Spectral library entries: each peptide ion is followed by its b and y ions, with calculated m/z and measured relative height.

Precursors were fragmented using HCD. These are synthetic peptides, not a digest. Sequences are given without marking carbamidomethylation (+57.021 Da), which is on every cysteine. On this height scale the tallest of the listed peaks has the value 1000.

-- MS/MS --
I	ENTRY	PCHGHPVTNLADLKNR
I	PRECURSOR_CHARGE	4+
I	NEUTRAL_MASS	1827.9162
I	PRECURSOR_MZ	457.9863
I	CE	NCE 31
175.12;474 <y1>|258.09;168 <b2>
265.67;1000 <y4++>|289.16;315 <y2>
295.12;172 <b5++>|393.18;198 <b7++>
414.24;462 <y11+++>|417.26;396 <y3>
472.27;234 <y8++>|500.72;622 <b9++>
522.79;529 <y9++>|524.62;410 <y14+++>
530.34;289 <y4>|552.28;517 <b15+++>
557.27;470 <b10++>|577.96;186 <y15+++>
589.23;315 <b5>|620.85;270 <y11++>
645.37;655 <y5>|650.30;262 <b12++>
716.40;418 <y6>|785.35;294 <b7>

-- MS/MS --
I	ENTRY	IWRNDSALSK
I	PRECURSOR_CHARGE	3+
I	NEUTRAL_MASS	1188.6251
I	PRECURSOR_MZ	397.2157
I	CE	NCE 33
147.11;464 <y1>|174.12;6 <y3++>
234.14;876 <y2>|300.17;21 <b2>
347.23;165 <y3>|418.27;112 <y4>
445.74;192 <y8++>|456.27;19 <b3>
505.30;114 <y5>|522.27;14 <b9++>
538.78;1000 <y9++>|570.31;19 <b4>
620.33;19 <y6>|685.34;78 <b5>
734.37;34 <y7>|772.37;45 <b6>
843.41;499 <b7>|890.47;9 <y8>

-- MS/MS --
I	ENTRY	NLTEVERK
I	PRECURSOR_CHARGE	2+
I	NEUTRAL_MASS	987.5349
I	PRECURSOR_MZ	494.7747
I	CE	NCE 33
147.11;59 <y1>|228.13;248 <b2>
303.21;57 <y2>|329.18;44 <b3>
330.69;13 <y5++>|381.21;161 <y6++>
421.72;15 <b7++>|432.26;62 <y3>
437.75;109 <y7++>|531.32;200 <y4>
660.37;302 <y5>|761.42;1000 <y6>
874.50;39 <y7>

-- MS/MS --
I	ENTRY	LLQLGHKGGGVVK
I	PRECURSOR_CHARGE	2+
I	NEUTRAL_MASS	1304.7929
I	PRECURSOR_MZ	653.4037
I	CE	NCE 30
147.11;495 <y1>|227.18;301 <b2>
246.18;333 <y2>|355.23;1000 <b3>
476.29;85 <y10++>|516.31;321 <y6>
530.82;86 <b11++>|540.32;630 <y11++>
580.35;212 <b12++>|596.86;374 <y12++>
662.40;78 <b6>|781.47;355 <y8>
790.49;92 <b7>|838.49;983 <y9>
951.57;577 <y10>|1060.63;267 <b11>
1079.63;259 <y11>|1159.69;268 <b12>

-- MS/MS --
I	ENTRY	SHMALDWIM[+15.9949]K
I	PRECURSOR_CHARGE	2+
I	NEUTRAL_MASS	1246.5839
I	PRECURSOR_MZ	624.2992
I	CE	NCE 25
147.11;185 <y1>|225.10;1000 <b2>
294.15;195 <y2>|356.14;348 <b3>
427.18;85 <b4>|540.26;139 <b5>
580.78;208 <y9++>|593.31;181 <y4>
655.29;162 <b6>|708.34;154 <y5>
821.42;151 <y6>|841.37;60 <b7>
892.46;445 <y7>|954.45;150 <b8>
1023.50;767 <y8>|1101.49;66 <b9>

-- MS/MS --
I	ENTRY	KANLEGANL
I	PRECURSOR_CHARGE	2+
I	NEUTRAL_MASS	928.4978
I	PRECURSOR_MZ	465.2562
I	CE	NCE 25
132.10;628 <y1>|200.14;99 <b2>
246.14;478 <y2>|278.66;26 <b5++>
307.17;102 <b6++>|314.18;89 <b3>
317.18;26 <y3>|342.69;156 <b7++>
374.20;73 <y4>|399.71;117 <b8++>
427.27;239 <b4>|503.25;77 <y5>
556.31;405 <b5>|613.33;477 <b6>
616.33;23 <y6>|684.37;788 <b7>
730.37;9 <y7>|798.41;1000 <b8>

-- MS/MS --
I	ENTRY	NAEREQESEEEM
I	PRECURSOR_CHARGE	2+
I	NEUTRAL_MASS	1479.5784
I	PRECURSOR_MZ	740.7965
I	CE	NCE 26
150.06;513 <y1>|186.09;173 <b2>
279.10;279 <y2>|315.13;66 <b3>
364.67;9 <b6++>|408.14;126 <y3>
429.19;84 <b7++>|471.23;105 <b4>
472.71;90 <b8++>|537.23;314 <b9++>
583.74;35 <y9++>|600.27;153 <b5>
601.75;599 <b10++>|624.22;73 <y5>
648.26;45 <y10++>|666.27;304 <b11++>
728.33;396 <b6>|753.26;27 <y6>
857.37;768 <b7>|881.32;13 <y7>
944.41;383 <b8>|1073.45;850 <b9>
1166.46;62 <y9>|1202.49;1000 <b10>
1295.51;91 <y10>|1331.53;307 <b11>

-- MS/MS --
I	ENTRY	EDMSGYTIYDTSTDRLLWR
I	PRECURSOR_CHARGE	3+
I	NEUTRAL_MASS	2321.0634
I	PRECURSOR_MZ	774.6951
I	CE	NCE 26
175.12;23 <y1>|245.08;214 <b2>
372.24;18 <y5++>|376.12;66 <b3>
574.31;117 <y9++>|631.83;95 <y10++>
713.36;622 <y11++>|769.90;324 <y12++>
820.43;1000 <y13++>|901.96;287 <y14++>
930.47;788 <y15++>|973.98;746 <y16++>
1039.50;275 <y17++>

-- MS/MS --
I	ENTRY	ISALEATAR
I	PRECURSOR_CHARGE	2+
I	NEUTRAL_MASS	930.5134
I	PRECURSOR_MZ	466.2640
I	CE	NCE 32
175.12;94 <y1>|201.12;225 <b2>
246.16;28 <y2>|272.16;125 <b3>
274.15;2 <y5++>|330.69;30 <y6++>
347.20;75 <y3>|366.21;2 <y7++>
385.24;7 <b4>|418.24;370 <y4>
547.28;646 <y5>|660.37;414 <y6>
731.40;842 <y7>|818.44;1000 <y8>

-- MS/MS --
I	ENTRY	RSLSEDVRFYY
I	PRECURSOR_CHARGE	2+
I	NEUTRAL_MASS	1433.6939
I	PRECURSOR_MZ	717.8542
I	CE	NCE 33
182.08;43 <y1>|244.14;26 <b2>
345.14;65 <y2>|357.22;15 <b3>
472.25;188 <b8++>|545.79;52 <b9++>
573.30;68 <b5>|627.32;95 <b10++>
648.31;24 <y4>|688.33;1000 <b6>
747.38;971 <y5>|787.39;44 <b7>
862.41;46 <y6>|991.45;20 <y7>
1078.48;43 <y8>|1191.57;53 <y9>
1278.60;101 <y10>

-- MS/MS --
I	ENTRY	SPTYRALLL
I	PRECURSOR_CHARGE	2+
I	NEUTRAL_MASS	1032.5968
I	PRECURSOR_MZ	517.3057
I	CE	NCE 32
132.10;323 <y1>|185.09;238 <b2>
245.19;294 <y2>|286.14;39 <b3>
303.16;22 <b5++>|338.67;115 <b6++>
395.22;165 <b7++>|451.76;48 <b8++>
473.79;237 <y8++>|585.41;106 <y5>
676.34;217 <b6>|748.47;394 <y6>
789.43;792 <b7>|849.52;1000 <y7>
902.51;365 <b8>|946.57;95 <y8>

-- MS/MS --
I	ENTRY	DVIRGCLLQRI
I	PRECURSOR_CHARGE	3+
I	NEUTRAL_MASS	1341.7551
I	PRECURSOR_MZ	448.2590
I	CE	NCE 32
132.10;9 <y1>|208.63;3 <y3++>
215.10;72 <b2>|242.65;1 <b4++>
265.18;10 <y4++>|288.20;21 <y2>
328.19;3 <b3>|351.17;8 <b6++>
407.72;2 <b7++>|416.26;248 <y3>
484.29;7 <b4>|508.30;458 <y8++>
529.35;177 <y4>|541.31;7 <b5>
564.84;1000 <y9++>|606.34;2 <b10++>
614.37;16 <y10++>|642.43;36 <y5>
701.34;78 <b6>|802.46;4 <y6>
814.42;42 <b7>|859.48;30 <y7>
927.51;2 <b8>